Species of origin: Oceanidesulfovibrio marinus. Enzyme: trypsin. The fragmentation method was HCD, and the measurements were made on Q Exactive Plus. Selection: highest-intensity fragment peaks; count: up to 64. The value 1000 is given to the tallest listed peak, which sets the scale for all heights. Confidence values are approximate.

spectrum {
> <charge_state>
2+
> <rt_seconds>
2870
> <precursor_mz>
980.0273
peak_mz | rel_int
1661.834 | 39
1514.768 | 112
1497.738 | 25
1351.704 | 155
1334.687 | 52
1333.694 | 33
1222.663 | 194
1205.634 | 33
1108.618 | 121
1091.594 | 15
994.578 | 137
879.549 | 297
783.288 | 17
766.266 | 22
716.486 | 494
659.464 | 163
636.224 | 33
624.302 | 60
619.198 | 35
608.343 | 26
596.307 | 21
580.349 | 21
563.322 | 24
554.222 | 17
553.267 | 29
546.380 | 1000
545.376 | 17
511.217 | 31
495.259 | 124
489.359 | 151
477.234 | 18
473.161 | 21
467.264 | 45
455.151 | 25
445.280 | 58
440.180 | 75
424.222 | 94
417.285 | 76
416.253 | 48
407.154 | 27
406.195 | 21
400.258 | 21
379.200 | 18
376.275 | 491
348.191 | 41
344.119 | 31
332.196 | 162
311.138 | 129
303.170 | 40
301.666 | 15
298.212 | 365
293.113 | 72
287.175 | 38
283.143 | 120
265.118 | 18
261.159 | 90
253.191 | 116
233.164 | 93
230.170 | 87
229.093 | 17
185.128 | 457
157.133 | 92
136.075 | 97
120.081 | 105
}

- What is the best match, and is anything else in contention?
  IAIFYENNDYGIGLK(tmt) 99%

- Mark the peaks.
  546.380	y3
716.486	y5
376.275	y1
185.128	b2
298.212	b3
879.549	y6
1222.663	y9
659.464	y4
332.196	int AIF
1351.704	y10
489.359	y2
994.578	y7
311.138	int FY
495.259	int AIFY
1108.618	y8
283.143	int FY-CO
1514.768	y11
120.081	imm(F)
136.075	imm(Y)
424.222	int IFY
233.164	int IF-CO
157.133	a2
261.159	int IF
230.170	tag ion
417.285	a4
440.180	int FYE
293.113	int YE
445.280	b4
1334.687	y10-NH3
1661.834	y12
1333.694	y10-H2O
1205.634	y9-NH3
344.119	int NND
553.267	int IFYE
407.154	int YEN
608.343	b5
1497.738	y11-NH3
580.349	a5
473.161	int ENND
265.118	int YE-CO
554.222	int FYEN
229.093	int NN
1091.594	y8-NH3